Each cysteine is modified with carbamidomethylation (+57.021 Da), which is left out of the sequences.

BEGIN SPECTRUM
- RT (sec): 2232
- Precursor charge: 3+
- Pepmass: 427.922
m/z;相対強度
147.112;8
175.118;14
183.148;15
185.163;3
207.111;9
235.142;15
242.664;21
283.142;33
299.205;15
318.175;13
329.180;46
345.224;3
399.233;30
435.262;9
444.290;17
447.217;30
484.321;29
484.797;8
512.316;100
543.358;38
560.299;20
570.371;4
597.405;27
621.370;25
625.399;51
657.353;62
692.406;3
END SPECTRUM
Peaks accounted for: y(1) +K at 147.112, y(3) +GN at 318.175, y(4) +E at 447.217, y(5) +L at 560.299, y(6) +P at 657.353, y(6)++ at 329.180, b(3) +LRE at 399.233, b(4) +I at 512.316, b(5) +I at 625.399, a(4) at 484.321, a(5) at 597.405
First choice: LREIIPLEGNK
Est. probability: 99%
Intensity explained: 64%
Bond coverage: 7 of 10
Precursor neutral mass: 1280.744 Da
Residues the ladder does not order: L1-E3, G9-N10

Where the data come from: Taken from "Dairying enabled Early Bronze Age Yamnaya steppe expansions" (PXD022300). The sample: organism: Homo sapiens; material: dental calculus (ancient). Protein cleavage by trypsin. Acquisition instrument: Q Exactive HF.